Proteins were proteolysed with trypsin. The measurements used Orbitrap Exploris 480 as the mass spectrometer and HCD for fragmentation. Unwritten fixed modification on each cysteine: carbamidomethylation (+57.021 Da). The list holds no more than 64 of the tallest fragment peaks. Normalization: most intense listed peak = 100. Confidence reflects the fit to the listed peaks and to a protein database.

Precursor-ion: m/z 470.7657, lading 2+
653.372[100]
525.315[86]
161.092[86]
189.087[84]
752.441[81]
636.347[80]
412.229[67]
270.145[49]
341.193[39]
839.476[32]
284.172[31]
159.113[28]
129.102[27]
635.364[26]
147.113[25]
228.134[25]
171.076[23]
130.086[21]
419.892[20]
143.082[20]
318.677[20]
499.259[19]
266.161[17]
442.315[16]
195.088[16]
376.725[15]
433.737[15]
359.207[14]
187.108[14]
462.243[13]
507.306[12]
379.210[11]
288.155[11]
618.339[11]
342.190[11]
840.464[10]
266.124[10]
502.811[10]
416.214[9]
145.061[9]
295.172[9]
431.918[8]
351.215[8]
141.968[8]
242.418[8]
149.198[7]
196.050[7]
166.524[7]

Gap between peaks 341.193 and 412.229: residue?
The residue mass of alanine (A) is 71.037, which matches the gap of 71.036.

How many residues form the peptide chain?
Its length is 9 residues.

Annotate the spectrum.
y(6) = 653.372, y(5) = 525.315, a(2) = 161.092, b(2) = 189.087, y(7) = 752.441, y(6)-NH3 = 636.347, y(4) = 412.229, b(3)-H2O = 270.145, y(3) = 341.193, y(8) = 839.476, y(2) = 284.172, SV-CO internal = 159.113, y(1)-H2O = 129.102, y(1) = 147.113, VQ internal = 228.134, b(2)-H2O = 171.076, y(1)-NH3 = 130.086, y(6)-NH3++ = 318.677, y(2)-H2O = 266.161, GH internal = 195.088, y(7)++ = 376.725, SV internal = 187.108, LAGH internal = 379.210, b(3) = 288.155, AGH internal = 266.124, b(4) = 416.214

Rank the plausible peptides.
TSVQLAGHK
Posterior probability: 99%
Alternatives: none close